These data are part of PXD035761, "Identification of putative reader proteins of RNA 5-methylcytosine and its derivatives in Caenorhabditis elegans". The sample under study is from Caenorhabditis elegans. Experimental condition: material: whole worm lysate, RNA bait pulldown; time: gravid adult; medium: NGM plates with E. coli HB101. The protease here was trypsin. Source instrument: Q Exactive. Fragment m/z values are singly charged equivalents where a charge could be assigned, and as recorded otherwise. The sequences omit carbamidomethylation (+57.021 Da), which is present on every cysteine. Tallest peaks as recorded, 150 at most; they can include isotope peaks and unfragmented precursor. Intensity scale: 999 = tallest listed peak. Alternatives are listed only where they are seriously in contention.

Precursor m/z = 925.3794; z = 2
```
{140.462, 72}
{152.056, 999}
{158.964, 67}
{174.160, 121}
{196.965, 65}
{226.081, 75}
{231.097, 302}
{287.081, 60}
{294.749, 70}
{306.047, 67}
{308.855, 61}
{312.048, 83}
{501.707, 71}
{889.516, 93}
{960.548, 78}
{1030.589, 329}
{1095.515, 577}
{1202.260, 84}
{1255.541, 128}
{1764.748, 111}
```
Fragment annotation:
1095.515,y10
1255.541,y11
231.097,b2
Top hit: TEFGCCPDWYTAASGK, 60%